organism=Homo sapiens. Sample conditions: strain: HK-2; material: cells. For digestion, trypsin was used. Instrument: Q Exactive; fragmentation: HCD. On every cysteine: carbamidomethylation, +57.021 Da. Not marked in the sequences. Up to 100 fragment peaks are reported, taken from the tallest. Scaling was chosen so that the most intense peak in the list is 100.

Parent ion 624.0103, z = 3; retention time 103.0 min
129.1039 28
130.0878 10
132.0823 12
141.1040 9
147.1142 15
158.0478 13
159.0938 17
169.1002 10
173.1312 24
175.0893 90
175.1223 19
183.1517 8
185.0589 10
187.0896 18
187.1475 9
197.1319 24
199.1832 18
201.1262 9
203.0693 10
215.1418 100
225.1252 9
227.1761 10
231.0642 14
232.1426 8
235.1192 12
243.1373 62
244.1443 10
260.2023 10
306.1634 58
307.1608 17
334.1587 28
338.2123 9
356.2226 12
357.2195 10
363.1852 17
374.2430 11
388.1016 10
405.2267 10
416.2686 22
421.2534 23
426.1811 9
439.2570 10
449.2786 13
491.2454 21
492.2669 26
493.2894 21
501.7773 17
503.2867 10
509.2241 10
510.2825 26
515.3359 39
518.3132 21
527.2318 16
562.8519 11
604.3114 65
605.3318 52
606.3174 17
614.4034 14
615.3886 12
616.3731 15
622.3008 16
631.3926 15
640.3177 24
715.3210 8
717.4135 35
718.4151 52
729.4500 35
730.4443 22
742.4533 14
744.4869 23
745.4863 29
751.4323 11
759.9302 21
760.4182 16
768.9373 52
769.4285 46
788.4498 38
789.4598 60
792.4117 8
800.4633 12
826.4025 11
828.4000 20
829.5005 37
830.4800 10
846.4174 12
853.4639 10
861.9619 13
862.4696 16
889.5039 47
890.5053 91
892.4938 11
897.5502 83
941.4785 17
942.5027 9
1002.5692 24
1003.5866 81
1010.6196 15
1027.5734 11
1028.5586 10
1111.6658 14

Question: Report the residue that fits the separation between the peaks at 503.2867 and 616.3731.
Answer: The step is 113.0864; leucine or isoleucine (L/I) has residue mass 113.0841 and matches it.

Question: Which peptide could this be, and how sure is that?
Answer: {"FWGSGSHTLPALLENLK": "99%"}

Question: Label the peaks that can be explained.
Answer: y8 at 897.5502 | a2 at 306.1634 | y15++ at 768.9373 | y6 at 729.4500 | y1-H2O at 129.1039 | b2 at 334.1587 | y15-H2O++ at 759.9302 | immonium W at 159.0938 | a3 at 363.1852 | y16++ 13C at 862.4696 | y15-NH3++ at 760.4182 | y1 at 147.1142 | y5 at 616.3731 | y8++ at 449.2786 | y16++ at 861.9619 | y6-H2O++ at 356.2226 | y3 at 374.2430 | y16-NH3++ at 853.4639 | y1-NH3 at 130.0878 | y3-NH3 at 357.2195 | y4 at 503.2867 | y2 at 260.2023

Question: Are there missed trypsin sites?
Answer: No missed sites.